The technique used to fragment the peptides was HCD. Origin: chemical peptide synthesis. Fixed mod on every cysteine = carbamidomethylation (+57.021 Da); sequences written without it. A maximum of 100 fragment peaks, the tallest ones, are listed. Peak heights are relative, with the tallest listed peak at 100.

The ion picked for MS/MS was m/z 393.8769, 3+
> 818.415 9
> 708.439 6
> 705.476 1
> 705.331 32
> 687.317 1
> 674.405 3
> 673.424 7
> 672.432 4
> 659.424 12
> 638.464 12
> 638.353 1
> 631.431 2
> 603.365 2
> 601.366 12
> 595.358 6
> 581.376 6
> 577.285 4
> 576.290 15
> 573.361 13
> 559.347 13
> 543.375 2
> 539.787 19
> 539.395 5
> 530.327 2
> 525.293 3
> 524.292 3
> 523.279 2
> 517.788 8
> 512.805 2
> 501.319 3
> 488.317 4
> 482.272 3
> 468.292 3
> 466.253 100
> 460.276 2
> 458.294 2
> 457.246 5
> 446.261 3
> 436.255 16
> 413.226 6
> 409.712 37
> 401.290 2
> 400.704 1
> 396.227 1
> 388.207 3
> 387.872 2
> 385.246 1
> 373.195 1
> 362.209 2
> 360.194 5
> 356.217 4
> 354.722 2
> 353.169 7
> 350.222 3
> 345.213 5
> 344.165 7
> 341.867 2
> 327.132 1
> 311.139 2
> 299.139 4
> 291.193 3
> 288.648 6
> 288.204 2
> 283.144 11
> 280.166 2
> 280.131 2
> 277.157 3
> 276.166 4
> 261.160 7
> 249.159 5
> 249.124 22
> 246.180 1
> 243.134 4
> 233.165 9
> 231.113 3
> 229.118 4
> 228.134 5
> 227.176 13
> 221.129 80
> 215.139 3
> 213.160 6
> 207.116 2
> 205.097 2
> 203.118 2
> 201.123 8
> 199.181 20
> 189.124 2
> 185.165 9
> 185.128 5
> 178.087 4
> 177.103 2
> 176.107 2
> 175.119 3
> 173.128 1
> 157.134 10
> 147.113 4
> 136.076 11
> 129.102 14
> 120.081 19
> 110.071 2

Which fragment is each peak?
y_1: 175.12
y_2: 276.17
y_3: 413.23
y_3++: 207.12
y_4: 576.29
y_4++: 288.65
y_5: 705.33
y_5++: 353.17
y_6: 818.42
y_6++: 409.71
y_7++: 466.25
y_8++: 539.79
y_8+++: 360.19
b_2: 249.12
b_3: 362.21
y_4-NH3++: 280.13
y_5-H2O: 687.32
y_5-H2O++: 344.17
y_6-H2O++: 400.70
y_7-H2O++: 457.25
b_2-H2O: 231.11
a_2: 221.13
parent-H2O+++: 387.87
internal-LL-CO: 199.18
internal-LE-CO: 215.14
internal-LL: 227.18
internal-FL-CO: 233.17
internal-LE: 243.13
internal-FL: 261.16
internal-LLE: 356.22
imm. H: 110.07
imm. F: 120.08
imm. Y: 136.08
parent-H2O+++ 13C: 388.21

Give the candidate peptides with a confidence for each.
1. TFLLEYHTR [99%]
Another precursor seems to contribute: FYYLIHPTK/3 at m/z 394.55, with y_1 147.11, b_2 311.14, y_3 345.21, y_4 482.27, y_5 595.36, y_6 708.44